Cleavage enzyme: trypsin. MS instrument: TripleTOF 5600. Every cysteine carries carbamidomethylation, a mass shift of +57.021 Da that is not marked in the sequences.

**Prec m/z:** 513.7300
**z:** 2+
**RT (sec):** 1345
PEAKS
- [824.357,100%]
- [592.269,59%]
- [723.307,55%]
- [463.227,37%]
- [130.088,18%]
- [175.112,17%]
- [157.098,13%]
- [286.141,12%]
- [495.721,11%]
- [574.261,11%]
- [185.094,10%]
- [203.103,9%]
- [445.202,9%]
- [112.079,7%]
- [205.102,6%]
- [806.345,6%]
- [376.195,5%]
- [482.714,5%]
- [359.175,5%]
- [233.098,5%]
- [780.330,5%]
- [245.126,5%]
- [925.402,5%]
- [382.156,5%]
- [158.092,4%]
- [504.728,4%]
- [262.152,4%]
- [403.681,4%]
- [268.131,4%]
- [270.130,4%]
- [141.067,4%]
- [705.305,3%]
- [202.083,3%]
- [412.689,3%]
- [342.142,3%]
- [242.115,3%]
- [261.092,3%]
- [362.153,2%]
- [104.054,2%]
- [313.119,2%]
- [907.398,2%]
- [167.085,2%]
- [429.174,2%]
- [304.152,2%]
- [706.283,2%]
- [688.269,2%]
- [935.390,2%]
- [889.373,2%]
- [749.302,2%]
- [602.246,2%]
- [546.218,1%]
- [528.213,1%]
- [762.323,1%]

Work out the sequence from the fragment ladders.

For the precursor at m/z 513.7300 in charge state 2+, the neutral mass is 1025.445 Da.

y series read C-terminus first; origin at water plus a proton (19.018):
y2 262.152: +243.134 = a gap that could be D + K, or R + S
y3 376.195: +114.043 = N
y4 463.227: +87.032 = S
y5 592.269: +129.042 = E
y6 723.307: +131.038 = M
y7 824.357: +101.050 = T
y8 925.402: +101.045 = T
End of the y ladder to MH+: 101.05 = T

With a proton (1.007) as the starting point, the b ladder from the N-terminus reads:
b2 203.103: +202.096 = a gap that could be A + M, or T + T
b3 304.152: +101.049 = T

What the steps support is TTTMESN{243.134}; they leave the rest open.

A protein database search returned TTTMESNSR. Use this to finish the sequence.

The gap of 243.134 is SR, calculated 243.133.
Total: 1025.445 Da calculated, 1025.445 Da from the precursor.

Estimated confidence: near certain
Identified fragments: y7 824.357, y5 592.269, y6 723.307, y4 463.227, b3-18 286.141, y5-18 574.261, b2-18 185.094, b2 203.103, y7-18 806.345, y3 376.195, y2-17 245.126, y8 925.402, y1-17 158.092, precursor-18(2+) 504.728, y2 262.152, y7-18(2+) 403.681, y6-18 705.305, int(SN) 202.083, y7(2+) 412.689, int(ME) 261.092, y6(2+) 362.153, M immonium 104.054, y8-18 907.398, b3 304.152, y6-17 706.283, b5-18 546.218